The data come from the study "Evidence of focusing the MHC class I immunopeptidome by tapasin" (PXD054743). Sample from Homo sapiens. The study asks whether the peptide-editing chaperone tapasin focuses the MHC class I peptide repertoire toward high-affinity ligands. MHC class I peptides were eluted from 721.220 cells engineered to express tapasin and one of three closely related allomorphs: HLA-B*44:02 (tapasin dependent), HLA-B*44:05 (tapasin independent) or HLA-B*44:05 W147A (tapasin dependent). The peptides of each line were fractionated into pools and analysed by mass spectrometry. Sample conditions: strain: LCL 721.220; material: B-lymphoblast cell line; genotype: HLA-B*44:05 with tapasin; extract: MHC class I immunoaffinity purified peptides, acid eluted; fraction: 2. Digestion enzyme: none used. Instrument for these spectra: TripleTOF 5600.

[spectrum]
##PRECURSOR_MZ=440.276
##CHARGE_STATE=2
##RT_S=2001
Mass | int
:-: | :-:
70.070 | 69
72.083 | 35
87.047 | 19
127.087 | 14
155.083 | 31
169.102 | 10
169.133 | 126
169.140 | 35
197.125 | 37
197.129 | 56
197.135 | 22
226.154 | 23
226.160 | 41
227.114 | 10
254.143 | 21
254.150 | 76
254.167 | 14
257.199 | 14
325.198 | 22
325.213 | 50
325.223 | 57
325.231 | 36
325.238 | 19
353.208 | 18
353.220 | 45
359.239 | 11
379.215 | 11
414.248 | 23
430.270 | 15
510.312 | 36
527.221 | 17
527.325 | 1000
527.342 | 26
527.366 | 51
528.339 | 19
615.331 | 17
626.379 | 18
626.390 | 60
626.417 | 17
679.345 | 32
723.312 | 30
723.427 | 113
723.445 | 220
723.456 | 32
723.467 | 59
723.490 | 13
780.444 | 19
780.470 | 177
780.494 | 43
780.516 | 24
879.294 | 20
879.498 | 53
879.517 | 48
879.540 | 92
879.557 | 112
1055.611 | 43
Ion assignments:
m/z 359.239: y3 +RAL
m/z 430.270: y4 +A
m/z 527.325: y5 +P
m/z 626.390: y6 +V
m/z 723.456: y7 +P
m/z 780.470: y8 +G
m/z 254.150: b3 +VGP
m/z 353.220: b4 +V
m/z 510.312: y5-NH3
m/z 226.154: a3
m/z 325.223: a4
m/z 879.540: precursor
m/z 169.133: PV-CO internal
m/z 197.129: PV internal
m/z 325.198: PAR internal
m/z 72.083: imm(V)
Best candidate: VGPVPARAL
Confidence: high, 99%
Other contenders: -
PTMs: none
Theoretical neutral mass: 878.5338 Da
Matched intensity: 56%
Bond coverage: 6 of 8
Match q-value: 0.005
Measured neutral mass: 878.537 Da
Order not shown by the fragments: R7-L9